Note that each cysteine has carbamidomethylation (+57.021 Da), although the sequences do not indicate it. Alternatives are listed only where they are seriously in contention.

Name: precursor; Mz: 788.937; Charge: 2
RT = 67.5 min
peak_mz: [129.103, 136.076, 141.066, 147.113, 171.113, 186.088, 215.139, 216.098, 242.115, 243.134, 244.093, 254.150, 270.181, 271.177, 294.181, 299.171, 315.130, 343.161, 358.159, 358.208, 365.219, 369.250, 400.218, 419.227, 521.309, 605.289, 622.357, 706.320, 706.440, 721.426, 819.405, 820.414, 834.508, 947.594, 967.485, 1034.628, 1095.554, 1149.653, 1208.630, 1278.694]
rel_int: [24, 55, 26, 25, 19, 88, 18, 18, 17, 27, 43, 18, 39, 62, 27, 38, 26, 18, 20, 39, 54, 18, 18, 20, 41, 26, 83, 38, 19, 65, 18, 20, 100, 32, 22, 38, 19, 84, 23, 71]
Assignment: GGALEDSILVTGVAFK, secure
Modifications: none; Elemental formula: C71H117N17O23; Calculated monoisotopic mass: 1575.8508 Da; Organism: Psylliodes chrysocephalus; Observed mass: 1575.859 Da
Fragment annotation: y1-18 = 129.10 | y1 = 147.11 | int VA = 171.11 | b3 = 186.09 | int LE-28 = 215.14 | int LE = 243.13 | a4 = 271.18 | y2 = 294.18 | b4 = 299.17 | int LED = 358.16 | y3 = 365.22 | y5 = 521.31 | y6 = 622.36 | y7 = 721.43 | y8 = 834.51 | y9 = 947.59 | y10 = 1034.63 | y11 = 1149.65 | y12 = 1278.69

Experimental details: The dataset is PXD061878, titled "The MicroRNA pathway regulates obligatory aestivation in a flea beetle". Organism: Psylliodes chrysocephalus. The study asks whether the microRNA pathway regulates obligatory summer dormancy (aestivation) in the cabbage stem flea beetle. Female adults fed dsRNA against Dicer-1 and Drosha, or control dsRNA against GFP, were sampled before aestivation (5 days) and during aestivation (15 days), with controls also at 30 days. Whole-body proteomes were compared by label-free quantification. Recorded for this sample: material: whole body, adult females (pool of 4). The sample was digested using trypsin. Fragment spectra were generated by HCD and measured on Q Exactive.